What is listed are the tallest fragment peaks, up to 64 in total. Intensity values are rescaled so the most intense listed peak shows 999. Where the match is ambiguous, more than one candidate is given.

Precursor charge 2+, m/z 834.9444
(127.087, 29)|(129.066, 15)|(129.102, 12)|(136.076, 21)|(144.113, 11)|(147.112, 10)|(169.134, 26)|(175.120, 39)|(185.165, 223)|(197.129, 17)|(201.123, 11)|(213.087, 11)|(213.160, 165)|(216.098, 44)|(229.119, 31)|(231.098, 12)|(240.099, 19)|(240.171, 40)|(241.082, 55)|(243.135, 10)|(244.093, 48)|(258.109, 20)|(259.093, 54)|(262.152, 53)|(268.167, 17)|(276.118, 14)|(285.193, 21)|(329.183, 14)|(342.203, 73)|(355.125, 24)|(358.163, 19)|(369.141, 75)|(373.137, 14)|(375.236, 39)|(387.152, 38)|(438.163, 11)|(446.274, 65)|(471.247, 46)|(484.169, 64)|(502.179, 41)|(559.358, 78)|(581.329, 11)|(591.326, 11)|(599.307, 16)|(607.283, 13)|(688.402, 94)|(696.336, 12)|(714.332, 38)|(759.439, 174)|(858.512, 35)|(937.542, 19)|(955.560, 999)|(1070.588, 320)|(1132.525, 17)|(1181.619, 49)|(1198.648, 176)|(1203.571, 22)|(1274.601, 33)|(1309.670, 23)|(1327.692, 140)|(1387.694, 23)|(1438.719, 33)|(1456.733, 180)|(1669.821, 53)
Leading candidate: LVEEQDPVAELALSR (prob. 99%)
Modified residues: none | Molecular formula: C72H121N19O26 | Error: +0.7 ppm | Share of listed intensity explained: 89% | Cleavages seen: 13 of 14 | Measured neutral mass: 1667.874 Da | Residues whose order the peaks leave open: L1-V2
Assigned peaks: 175.120 [y1+] | 262.152 [y2+] | 375.236 [y3+] | 446.274 [y4+] | 559.358 [y5+] | 688.402 [y6+] | 759.439 [y7+] | 858.512 [y8+] | 955.560 [y9+] | 1070.588 [y10+] | 1198.648 [y11+] | 1327.692 [y12+] | 1456.733 [y13+] | 213.160 [b2+] | 342.203 [b3+] | 471.247 [b4+] | 599.307 [b5+] | 714.332 [b6+] | 937.542 [y9-H2O+] | 1181.619 [y11-NH3+] | 1309.670 [y12-H2O+] | 1438.719 [y13-H2O+] | 185.165 [a2+] | 169.134 [internal-PV-CO] | 197.129 [internal-PV] | 201.123 [internal-LS] | 213.087 [internal-DP] | 216.098 [internal-QD-CO] | 229.119 [internal-VE] | 231.098 [internal-EE-CO] | 240.099 [internal-EQ-H2O] | 241.082 [internal-EE-H2O] | 243.135 [internal-EL] | 244.093 [internal-QD] | 258.109 [internal-EQ] | 259.093 [internal-EE] | 268.167 [internal-PVA] | 355.125 [internal-EQD-H2O] | 358.163 [internal-VEE] | 369.141 [internal-EEQ-H2O] | 373.137 [internal-EQD] | 387.152 [internal-EEQ] | 502.179 [internal-EEQD] | 581.329 [internal-PVAELA]

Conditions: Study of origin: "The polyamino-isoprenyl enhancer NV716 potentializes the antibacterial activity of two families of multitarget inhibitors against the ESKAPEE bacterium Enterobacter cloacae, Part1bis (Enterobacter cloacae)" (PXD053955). The sample was obtained from Enterobacter cloacae. Sample details: strain: ATCC 23355; material: cell lysate; extract: streptavidin enrichment of click-labelled proteins. Proteins were cut into peptides with trypsin. Source instrument: Q Exactive Plus. Where isotope peaks gave a fragment's charge, it was converted to its singly charged m/z.